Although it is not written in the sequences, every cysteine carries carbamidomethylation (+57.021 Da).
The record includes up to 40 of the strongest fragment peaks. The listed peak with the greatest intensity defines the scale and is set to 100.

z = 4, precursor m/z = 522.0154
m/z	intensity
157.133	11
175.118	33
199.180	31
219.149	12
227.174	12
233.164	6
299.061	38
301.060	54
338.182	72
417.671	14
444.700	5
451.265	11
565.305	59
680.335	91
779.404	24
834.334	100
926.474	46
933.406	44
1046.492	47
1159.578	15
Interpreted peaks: 175.118 y1 +R, 338.182 y2 +Y, 451.265 y3 +I, 565.305 y4 +N, 680.335 y5 +D, 779.404 y6 +V, 926.474 y7 +F, 834.334 b7, 417.671 b7^2, 933.406 b8 +V, 1046.492 b9 +L, 1159.578 b10 +L, 199.180 LL-CO internal, 227.174 LL internal
Best candidate: FRDEGNDVLLFVDNIYR
Conf.: secure
PTMs: none
Elemental formula: C94H141N25O29
Precursor mass error: -0.1 ppm
Cleavages seen: 10 of 16
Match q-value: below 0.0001
From protein: ATP synthase subunit beta (atpD, Q88BX4)
Species: Pseudomonas putida
Observed mass: 2084.032 Da

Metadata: Organism: Pseudomonas putida KT2440. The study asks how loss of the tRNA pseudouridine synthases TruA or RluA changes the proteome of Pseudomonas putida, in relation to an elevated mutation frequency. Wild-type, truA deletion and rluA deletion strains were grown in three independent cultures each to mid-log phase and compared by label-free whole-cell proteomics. Experimental condition: strain: PaW85 (KT2440 isogenic); material: whole cells; genotype: wild type; medium: M9 glucose + casamino acids; time: mid-log phase. Enzyme: trypsin. The measurements were made on LTQ Orbitrap XL.